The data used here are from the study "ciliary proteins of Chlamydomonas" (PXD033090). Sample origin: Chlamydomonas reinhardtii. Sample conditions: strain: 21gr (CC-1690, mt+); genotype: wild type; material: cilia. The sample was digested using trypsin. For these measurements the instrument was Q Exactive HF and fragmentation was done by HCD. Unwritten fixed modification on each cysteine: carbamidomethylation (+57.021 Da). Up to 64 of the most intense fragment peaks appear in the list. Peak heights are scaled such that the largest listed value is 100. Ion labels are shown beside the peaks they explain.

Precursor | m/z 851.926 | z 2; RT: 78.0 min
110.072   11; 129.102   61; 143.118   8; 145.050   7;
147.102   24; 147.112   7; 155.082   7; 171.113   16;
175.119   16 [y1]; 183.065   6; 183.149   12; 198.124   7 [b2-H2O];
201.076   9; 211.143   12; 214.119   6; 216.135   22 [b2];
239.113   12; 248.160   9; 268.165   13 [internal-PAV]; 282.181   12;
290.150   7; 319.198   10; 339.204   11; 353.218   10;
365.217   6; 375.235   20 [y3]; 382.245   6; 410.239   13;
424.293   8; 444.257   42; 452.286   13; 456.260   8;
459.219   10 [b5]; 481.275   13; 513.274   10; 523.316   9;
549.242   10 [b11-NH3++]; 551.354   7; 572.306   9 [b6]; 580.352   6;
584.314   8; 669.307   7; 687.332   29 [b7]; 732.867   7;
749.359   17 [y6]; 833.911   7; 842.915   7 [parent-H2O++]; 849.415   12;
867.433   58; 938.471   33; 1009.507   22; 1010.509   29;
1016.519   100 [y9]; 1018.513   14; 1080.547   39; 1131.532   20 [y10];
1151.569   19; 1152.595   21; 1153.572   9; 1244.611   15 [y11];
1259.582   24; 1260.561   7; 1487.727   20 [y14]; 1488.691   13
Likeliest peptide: SKGGELDPAVCVDSLR
Chance of being right: 0.90
Lower-ranked matches: none
Monoisotopic mass: 1701.8356 Da
Intensity explained: 30%
Protein match: Flagellar associated protein (CHLRE_14g614850v5, A0A2K3CXH6)
Taxon: Chlamydomonas reinhardtii
Precursor neutral mass: 1701.837 Da
Looks chimeric with: VALGPLAAAAPGEAGHTAK (2+, m/z 851.47): y1 147.11, b2 171.11, y3 319.20, y5 513.27, b6 551.35, y6 584.31, y9 867.43, y10 938.47, y11 1009.51, y12 1080.55